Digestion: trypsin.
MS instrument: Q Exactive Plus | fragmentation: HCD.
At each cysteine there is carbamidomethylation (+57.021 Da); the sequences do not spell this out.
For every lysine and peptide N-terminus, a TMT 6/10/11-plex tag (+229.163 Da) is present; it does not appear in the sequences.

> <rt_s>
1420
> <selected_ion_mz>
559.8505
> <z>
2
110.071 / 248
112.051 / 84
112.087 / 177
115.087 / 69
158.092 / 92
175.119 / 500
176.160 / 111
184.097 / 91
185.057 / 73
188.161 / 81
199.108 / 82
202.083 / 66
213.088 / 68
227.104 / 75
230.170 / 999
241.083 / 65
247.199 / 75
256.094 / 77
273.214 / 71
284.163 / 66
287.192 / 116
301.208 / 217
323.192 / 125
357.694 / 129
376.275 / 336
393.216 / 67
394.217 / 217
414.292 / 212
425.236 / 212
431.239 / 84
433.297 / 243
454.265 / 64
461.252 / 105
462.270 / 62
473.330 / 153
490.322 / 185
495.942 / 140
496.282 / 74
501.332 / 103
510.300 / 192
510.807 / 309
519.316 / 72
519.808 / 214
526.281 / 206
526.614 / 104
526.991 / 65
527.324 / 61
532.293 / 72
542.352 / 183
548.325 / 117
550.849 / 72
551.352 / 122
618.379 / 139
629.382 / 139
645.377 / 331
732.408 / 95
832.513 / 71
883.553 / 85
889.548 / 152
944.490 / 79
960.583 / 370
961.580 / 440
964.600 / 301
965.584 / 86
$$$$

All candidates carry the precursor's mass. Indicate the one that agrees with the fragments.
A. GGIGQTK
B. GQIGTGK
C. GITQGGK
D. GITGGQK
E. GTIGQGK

C
Matched b and y fragment ions: 3 for A, 4 for B, 8 for C, 5 for D and 6 for E.

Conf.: 0.95
Ions assigned:
230.170 whole tag
287.192 b1
376.275 y1
433.297 y2
473.330 a3
490.322 y3
501.332 b3
550.849 prec-H2O²⁺
618.379 y4
629.382 b4
832.513 y6